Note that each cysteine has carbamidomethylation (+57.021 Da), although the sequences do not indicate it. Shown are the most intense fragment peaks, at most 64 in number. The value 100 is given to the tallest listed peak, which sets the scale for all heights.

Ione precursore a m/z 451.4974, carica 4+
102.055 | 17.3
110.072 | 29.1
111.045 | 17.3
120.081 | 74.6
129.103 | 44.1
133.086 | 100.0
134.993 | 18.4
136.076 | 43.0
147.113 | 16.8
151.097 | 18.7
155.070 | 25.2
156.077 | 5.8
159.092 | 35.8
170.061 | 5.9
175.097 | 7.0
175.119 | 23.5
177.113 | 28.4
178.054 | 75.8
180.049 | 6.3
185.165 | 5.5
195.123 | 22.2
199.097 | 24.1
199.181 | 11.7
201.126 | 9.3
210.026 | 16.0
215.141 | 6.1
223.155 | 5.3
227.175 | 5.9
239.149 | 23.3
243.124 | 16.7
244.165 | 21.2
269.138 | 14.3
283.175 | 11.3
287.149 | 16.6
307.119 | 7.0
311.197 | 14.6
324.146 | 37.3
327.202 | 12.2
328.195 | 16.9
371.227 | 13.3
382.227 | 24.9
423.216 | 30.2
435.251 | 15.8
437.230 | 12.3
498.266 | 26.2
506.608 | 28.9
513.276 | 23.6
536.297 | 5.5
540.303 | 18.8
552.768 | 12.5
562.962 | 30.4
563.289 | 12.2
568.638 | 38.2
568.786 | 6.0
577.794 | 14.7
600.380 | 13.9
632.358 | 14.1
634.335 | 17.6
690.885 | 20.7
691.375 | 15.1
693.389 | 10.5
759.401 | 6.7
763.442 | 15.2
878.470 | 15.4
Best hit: VWHILEFDYSRLPK (confidence 0.99)
Formula: C87H127N21O21; Share of listed intensity explained: 42%; Bond coverage: 11 of 13; Organism: Homo sapiens; Precursor neutral mass: 1801.960 Da; Residues whose order the peaks leave open: S10-L12
Fragment ions:
102.055 | 17.3 "Imm-E"
110.072 | 29.1 "Imm-H"
111.045 | 17.3 "none"
120.081 | 74.6 "Imm-F"
129.103 | 44.1 "y1-H2O"
133.086 | 100.0 "none"
134.993 | 18.4 "none"
136.076 | 43.0 "Imm-Y"
147.113 | 16.8 "y1"
151.097 | 18.7 "none"
155.070 | 25.2 "none"
156.077 | 5.8 "none"
159.092 | 35.8 "Imm-W"
170.061 | 5.9 "none"
175.097 | 7.0 "none"
175.119 | 23.5 "none"
177.113 | 28.4 "none"
178.054 | 75.8 "none"
180.049 | 6.3 "none"
185.165 | 5.5 "none"
195.123 | 22.2 "none"
199.097 | 24.1 "none"
199.181 | 11.7 "none"
201.126 | 9.3 "none"
210.026 | 16.0 "none"
215.141 | 6.1 "none"
223.155 | 5.3 "none"
227.175 | 5.9 "none"
239.149 | 23.3 "none"
243.124 | 16.7 "none"
244.165 | 21.2 "y2"
269.138 | 14.3 "none"
283.175 | 11.3 "none"
287.149 | 16.6 "none"
307.119 | 7.0 "none"
311.197 | 14.6 "none"
324.146 | 37.3 "none"
327.202 | 12.2 "none"
328.195 | 16.9 "none"
371.227 | 13.3 "none"
382.227 | 24.9 "y6 2+"
423.216 | 30.2 "b3"
435.251 | 15.8 "none"
437.230 | 12.3 "WHI internal"
498.266 | 26.2 "none"
506.608 | 28.9 "y12 3+"
513.276 | 23.6 "y8 2+"
536.297 | 5.5 "b4"
540.303 | 18.8 "none"
552.768 | 12.5 "none"
562.962 | 30.4 "none"
563.289 | 12.2 "none"
568.638 | 38.2 "y13 3+"
568.786 | 6.0 "y9-H2O 2+"
577.794 | 14.7 "y9 2+"
600.380 | 13.9 "y5"
632.358 | 14.1 "none"
634.335 | 17.6 "y10 2+"
690.885 | 20.7 "y11 2+"
691.375 | 15.1 "none"
693.389 | 10.5 "none"
759.401 | 6.7 "y12 2+"
763.442 | 15.2 "y6"
878.470 | 15.4 "y7"

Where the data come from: This one is from Homo sapiens. Sample details: strain: HUVEC; material: endothelial cell lysate immunoprecipitate; treatment: VEGF; time: 60 min; method: nanoLC-MS/MS Q Exactive, label-free DDA. The experiment used HCD for fragmentation.